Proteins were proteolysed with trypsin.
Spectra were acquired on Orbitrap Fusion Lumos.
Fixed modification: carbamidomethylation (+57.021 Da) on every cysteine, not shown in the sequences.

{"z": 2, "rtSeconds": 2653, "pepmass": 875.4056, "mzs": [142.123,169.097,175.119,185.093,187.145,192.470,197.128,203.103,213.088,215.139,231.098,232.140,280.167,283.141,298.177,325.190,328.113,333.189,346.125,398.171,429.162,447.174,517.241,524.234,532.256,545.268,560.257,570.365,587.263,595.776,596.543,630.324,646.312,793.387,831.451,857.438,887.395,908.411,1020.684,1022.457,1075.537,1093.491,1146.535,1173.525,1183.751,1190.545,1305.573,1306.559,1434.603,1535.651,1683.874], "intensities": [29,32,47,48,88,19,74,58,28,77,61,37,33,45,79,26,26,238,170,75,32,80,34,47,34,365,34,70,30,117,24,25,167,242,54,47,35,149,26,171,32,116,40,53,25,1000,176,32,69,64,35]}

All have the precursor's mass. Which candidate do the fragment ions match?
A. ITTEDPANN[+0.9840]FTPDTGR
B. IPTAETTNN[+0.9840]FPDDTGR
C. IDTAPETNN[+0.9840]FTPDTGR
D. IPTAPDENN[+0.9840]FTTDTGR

The answer is A, ITTEDPANN[+0.9840]FTPDTGR. The number of matched b and y ions is 16 for A, 3 for B, 8 for C and 3 for D.

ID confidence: 0.98
Explained peaks: int(PA) (169.097) | y(1) (175.119) | int(DP-CO) (185.093) | a(2) (187.145) | b(2)-H2O (197.128) | int(TT) (203.103) | int(DP) (213.088) | b(2) (215.139) | int(TE) (231.098) | y(2) (232.140) | int(PAN) (283.141) | b(3)-H2O (298.177) | int(TED-H2O) (328.113) | y(3) (333.189) | int(TED) (346.125) | int(DPAN) (398.171) | int(TTED) (447.174) | y(5) (545.268) | b(5) (560.257) | y(11)-NH3++ (587.263) | y(11)++ (595.776) | y(6) (646.312) | y(7) (793.387) | y(8) (908.411) | y(9) (1022.457) | y(10) (1093.491) | y(11)-NH3 (1173.525) | y(11) (1190.545) | y(12) (1305.573) | y(13) (1434.603) | y(14) (1535.651)